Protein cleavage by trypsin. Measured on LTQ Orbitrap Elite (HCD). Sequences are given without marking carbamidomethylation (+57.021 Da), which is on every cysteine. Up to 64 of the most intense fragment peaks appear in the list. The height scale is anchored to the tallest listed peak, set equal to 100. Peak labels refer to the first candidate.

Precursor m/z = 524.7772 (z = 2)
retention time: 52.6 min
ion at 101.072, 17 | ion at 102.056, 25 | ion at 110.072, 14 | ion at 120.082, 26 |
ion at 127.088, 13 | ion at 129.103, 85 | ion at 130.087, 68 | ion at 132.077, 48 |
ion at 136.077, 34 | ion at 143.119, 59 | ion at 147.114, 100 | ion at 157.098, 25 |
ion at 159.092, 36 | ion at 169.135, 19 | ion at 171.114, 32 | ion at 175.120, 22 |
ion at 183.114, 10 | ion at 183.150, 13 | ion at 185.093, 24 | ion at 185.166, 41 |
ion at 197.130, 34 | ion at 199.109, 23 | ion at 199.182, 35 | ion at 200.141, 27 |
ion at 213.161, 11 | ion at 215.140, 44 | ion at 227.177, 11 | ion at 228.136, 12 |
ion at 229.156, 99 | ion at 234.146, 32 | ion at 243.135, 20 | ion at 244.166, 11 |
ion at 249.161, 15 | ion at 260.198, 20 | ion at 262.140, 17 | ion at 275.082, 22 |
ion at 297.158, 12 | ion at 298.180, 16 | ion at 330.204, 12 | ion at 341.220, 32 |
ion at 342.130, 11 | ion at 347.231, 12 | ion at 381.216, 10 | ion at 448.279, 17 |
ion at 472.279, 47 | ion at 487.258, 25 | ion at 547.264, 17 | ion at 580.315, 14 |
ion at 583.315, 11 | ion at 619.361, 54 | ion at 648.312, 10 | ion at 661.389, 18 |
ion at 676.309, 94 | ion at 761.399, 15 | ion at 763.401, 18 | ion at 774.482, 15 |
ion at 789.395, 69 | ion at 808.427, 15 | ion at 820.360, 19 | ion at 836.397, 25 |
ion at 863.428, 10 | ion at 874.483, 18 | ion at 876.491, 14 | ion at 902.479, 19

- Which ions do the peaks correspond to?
  - 147.114: y1
- 129.103: y1-H2O
- 130.087: y1-NH3
- 234.146: y2
- 275.082: b2
- 661.389: y6
- 448.279: y4
- 774.482: y7
- 347.231: y3
- 330.204: y3-NH3

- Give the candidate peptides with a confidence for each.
  NCLNVTLSK (0.99)
Another precursor seems to contribute: NRFEEIIK, 2+, precursor 524.80. Ions: y2 260.198, b4 547.264, b5 676.309, b6 789.395, b7 902.479